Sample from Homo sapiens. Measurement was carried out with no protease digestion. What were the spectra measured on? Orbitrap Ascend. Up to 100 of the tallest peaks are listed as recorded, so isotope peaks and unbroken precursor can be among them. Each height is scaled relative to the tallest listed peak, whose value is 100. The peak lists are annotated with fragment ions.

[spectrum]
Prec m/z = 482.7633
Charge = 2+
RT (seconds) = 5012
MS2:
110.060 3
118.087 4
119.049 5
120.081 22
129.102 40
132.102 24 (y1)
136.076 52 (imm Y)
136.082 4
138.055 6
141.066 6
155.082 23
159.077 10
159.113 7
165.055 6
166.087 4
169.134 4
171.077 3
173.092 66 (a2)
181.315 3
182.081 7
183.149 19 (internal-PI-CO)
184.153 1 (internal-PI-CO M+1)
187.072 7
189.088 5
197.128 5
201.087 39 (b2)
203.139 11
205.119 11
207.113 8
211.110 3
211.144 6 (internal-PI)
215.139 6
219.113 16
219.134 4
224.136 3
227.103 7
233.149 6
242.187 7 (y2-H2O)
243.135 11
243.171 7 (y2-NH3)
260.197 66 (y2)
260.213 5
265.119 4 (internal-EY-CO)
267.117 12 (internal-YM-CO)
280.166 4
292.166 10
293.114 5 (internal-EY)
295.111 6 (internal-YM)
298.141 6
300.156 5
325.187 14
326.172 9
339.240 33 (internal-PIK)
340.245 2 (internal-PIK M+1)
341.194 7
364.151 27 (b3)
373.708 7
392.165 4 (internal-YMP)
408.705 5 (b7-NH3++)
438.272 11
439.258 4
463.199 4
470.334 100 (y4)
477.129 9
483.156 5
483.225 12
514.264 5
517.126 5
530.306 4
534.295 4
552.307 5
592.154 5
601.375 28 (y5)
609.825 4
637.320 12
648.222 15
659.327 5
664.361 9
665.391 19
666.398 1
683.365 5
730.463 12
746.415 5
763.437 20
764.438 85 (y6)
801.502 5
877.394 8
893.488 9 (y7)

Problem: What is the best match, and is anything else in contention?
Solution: AEYMPIKL
Estimated probability: 0.99